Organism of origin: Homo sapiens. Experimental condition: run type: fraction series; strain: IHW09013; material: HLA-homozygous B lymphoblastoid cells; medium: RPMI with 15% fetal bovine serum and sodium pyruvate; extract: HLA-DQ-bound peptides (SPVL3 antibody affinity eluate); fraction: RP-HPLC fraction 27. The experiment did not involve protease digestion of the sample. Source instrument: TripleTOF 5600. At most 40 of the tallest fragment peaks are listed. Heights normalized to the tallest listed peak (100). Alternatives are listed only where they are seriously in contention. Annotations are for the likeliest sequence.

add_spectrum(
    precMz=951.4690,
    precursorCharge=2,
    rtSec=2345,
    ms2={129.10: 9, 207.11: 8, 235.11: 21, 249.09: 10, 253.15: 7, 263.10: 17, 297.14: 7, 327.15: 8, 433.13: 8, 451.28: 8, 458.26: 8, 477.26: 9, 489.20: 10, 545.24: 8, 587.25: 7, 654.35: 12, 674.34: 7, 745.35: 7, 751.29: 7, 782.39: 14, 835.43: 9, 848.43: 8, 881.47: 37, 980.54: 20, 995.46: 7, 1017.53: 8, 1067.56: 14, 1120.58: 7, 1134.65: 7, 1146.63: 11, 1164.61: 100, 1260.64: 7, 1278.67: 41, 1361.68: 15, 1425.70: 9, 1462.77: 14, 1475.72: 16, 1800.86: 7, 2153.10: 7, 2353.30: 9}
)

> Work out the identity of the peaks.
y6	654.35
y7 +Q	782.39
y8 +V	881.47
y9 +V	980.54
y10 +S	1067.56
y11 +P	1164.61
y12 +N	1278.67
y13 +M[+15.9949]	1425.70
b2 +DF	263.10
b10	1120.58
b13 +QRA	1475.72
y11-H2O	1146.63
y12-H2O	1260.64
y14-CH4SO	1462.77
a2	235.11
internal TM[+15.9949]	249.09

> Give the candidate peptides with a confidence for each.
DFITM[+15.9949]NPSVVQRAFGGF [99%]